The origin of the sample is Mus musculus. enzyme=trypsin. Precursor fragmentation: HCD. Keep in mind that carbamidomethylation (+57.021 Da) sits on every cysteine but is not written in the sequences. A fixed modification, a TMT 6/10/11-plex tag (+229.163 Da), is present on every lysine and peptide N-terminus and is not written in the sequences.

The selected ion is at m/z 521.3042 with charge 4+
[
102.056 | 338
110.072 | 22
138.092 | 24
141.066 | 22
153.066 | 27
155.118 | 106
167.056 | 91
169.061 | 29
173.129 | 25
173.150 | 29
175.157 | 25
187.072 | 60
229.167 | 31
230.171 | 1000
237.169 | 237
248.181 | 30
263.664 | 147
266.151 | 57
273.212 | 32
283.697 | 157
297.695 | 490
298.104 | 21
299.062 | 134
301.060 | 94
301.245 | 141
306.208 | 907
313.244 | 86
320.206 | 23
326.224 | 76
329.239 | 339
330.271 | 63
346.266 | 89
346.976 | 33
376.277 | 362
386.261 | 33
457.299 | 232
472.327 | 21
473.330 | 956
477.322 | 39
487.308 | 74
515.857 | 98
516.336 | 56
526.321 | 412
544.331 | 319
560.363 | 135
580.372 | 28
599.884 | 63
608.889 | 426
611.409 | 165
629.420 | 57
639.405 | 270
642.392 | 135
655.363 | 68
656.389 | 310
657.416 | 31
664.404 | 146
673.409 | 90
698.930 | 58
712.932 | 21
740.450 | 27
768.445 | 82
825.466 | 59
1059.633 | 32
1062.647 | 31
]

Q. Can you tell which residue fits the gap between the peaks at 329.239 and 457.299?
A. Spacing 128.060 -> glutamine (Q), residue mass 128.059.

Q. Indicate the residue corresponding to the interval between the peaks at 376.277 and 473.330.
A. The interval measures 97.053 and matches proline (P), residue mass 97.053.

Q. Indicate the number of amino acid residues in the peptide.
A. Its length is 12 residues.

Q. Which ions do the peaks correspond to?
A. 376.277 = y1 +K, 473.330 = y2 +P, 237.169 = y2++, 560.363 = y3 +S, 515.857 = y5++ +KL, 608.889 = y7++ +GE, 673.409 = y8++ +E, 329.239 = b1 +V, 457.299 = b2 +Q, 599.884 = y7-H2O++, 664.404 = y8-H2O++, 526.321 = b3-H3PO4, 639.405 = b4-H3PO4, 768.445 = b5-H3PO4, 825.466 = b6-H3PO4, 656.389 = b8-H3PO4++, 712.932 = b9-H3PO4++, 301.245 = a1, 169.061 = internal-EG-H2O, 187.072 = internal-EG, 487.308 = internal-EK, 544.331 = internal-GEK, 657.416 = internal-GEKL, 102.056 = immonium E, 230.171 = tag ion

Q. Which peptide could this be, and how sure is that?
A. VQS(ph)LEGEKLSPK
Match probability: 99%
Next best: nothing close

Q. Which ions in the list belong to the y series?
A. y1, y2, y3, y5, y7 and y8.

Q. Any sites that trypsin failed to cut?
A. 1, after K8.

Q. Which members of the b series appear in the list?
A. b1 and b2.